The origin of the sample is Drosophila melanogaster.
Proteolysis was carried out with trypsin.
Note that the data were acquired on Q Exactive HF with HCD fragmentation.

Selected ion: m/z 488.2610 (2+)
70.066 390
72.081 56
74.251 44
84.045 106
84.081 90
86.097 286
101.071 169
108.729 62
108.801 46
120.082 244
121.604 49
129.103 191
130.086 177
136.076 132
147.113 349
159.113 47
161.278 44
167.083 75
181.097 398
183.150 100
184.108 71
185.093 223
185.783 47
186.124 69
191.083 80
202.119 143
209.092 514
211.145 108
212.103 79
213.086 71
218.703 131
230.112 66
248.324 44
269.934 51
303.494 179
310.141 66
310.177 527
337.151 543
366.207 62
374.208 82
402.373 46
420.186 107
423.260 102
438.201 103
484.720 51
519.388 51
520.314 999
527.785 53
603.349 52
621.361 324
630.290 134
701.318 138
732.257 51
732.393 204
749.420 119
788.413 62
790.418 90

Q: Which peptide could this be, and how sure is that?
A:
1. EPQTPLYK, 0.99

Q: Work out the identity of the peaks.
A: 147.113 -> y1; 310.177 -> y2; 423.260 -> y3; 520.314 -> y4; 621.361 -> y5; 749.420 -> y6; 129.103 -> y1-H2O; 130.086 -> y1-NH3; 603.349 -> y5-H2O; 732.393 -> y6-NH3; 366.207 -> y6-H2O++; 209.092 -> b2-H2O; 337.151 -> b3-H2O; 438.201 -> b4-H2O; 183.150 -> internal PL-CO; 202.119 -> internal QT-CO; 211.145 -> internal PL; 212.103 -> internal QT-H2O; 230.112 -> internal QT; 374.208 -> internal PLY; 70.066 -> imm P; 84.045 -> imm E-H2O; 84.081 -> imm K-NH3; 86.097 -> imm L/I; 101.071 -> imm Q; 136.076 -> imm Y

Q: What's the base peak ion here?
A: The m/z 520.314 peak is y4, meaning the last 4 residues (PLYK), charge 1+.

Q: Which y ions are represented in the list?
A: y1, y2, y3, y4, y5 and y6.